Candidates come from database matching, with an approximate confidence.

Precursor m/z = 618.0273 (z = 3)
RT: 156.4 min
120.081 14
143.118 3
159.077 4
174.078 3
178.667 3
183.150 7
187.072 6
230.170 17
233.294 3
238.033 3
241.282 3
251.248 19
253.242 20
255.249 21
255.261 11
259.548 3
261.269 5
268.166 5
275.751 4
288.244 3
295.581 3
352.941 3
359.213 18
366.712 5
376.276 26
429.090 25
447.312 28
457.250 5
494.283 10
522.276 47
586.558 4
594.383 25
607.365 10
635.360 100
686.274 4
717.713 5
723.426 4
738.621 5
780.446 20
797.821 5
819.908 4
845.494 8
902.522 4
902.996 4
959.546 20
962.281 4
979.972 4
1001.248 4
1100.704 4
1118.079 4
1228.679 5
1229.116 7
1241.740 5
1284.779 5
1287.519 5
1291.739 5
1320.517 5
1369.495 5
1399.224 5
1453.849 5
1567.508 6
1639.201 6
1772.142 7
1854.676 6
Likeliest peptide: (tmt)-EYLPIGGLGEFAK(tmt) (confidence 0.99)
Modifications: a TMT 6/10/11-plex tag on the N-terminus and a TMT 6/10/11-plex tag on K13
Elemental formula: C82[13C]8H140N16[15N]2O23
Precursor mass error: +2.9 ppm
Intensity explained: 57%
Backbone bonds with an ion: 11 of 12
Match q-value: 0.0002
Species: Cyprinodon variegatus
Stretches of unproven order: P4-I5
Ions assigned: 376.276 is y(1) +K(tmt); 447.312 is y(2) +A; 594.383 is y(3) +F; 723.426 is y(4) +E; 780.446 is y(5) +G; 359.213 is b(1) +(tmt)-E; 522.276 is b(2) +Y; 635.360 is b(3) +L; 845.494 is b(5) +PI; 902.522 is b(6) +G; 959.546 is b(7) +G; 494.283 is a(2); 607.365 is a(3); 159.077 is GE-CO internal; 187.072 is GE internal; 268.166 is PIG internal; 120.081 is Imm-F; 230.170 is cleaved tag

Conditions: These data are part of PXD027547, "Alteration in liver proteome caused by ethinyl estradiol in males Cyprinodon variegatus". Organism: Cyprinodon variegatus. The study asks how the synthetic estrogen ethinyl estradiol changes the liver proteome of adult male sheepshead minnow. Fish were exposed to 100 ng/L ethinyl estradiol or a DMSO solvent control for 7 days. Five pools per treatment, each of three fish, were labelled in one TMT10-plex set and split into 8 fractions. Liver proteins extracted in urea/thiourea/CHAPS by sonication, acetone precipitated, trypsin digested, TMT10-plex labelled, pooled, high-pH reversed-phase fractionated into 8 fractions; nanoLC (EASY-nLC) ESI-MS/MS on LTQ Orbitrap Elite. Conditions of this sample: run type: fraction series; material: liver; sex: male; TMT mix: 5 ethinyl estradiol 100 ng/L pools and 5 solvent control (DMSO) pools; time: 7 days exposure. Digestion protease: trypsin. The experiment used LTQ Orbitrap Elite as its mass spectrometer.